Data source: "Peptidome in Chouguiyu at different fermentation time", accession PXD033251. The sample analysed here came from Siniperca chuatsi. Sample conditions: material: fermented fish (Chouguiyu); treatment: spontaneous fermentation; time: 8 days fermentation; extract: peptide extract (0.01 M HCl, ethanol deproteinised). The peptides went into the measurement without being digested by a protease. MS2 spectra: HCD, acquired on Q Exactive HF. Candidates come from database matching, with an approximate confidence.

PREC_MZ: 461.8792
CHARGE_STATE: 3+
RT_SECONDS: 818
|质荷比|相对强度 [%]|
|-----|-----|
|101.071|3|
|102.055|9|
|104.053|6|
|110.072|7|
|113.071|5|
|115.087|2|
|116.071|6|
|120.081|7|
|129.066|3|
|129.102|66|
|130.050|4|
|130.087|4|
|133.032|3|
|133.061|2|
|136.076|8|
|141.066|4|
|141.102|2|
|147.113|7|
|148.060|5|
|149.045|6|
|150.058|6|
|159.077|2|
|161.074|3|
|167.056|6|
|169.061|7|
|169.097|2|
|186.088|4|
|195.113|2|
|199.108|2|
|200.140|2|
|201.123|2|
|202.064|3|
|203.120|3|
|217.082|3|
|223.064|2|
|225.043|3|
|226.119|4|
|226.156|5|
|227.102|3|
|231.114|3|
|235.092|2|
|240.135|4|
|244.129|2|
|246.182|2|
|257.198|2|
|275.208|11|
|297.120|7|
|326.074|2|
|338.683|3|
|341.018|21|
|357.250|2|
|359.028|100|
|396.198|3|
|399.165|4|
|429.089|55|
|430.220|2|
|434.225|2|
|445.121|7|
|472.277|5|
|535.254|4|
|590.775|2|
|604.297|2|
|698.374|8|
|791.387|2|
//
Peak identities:
148.060: y1 +E
235.092: y2 +S
434.225: y4 +KA
338.683: y6 2+ +NK
791.387: y7 +D
396.198: y7 2+
535.254: y9 2+ +FM
130.050: y1-H2O
217.082: y2-H2O
590.775: y10-NH3 2+
169.061: b2-H2O
297.120: b3-H2O
102.055: a1
159.077: a2
101.071: Q immonium
104.053: M immonium
120.081: F immonium
Candidates, best first:
1. EGQFMDNKKASE	highly likely
Elemental formula: C57H90N16O22S
Monoisotopic mass: 1382.6136 Da
Explained intensity: 15%
Bond coverage: 6 of 11
Measured neutral mass: 1382.616 Da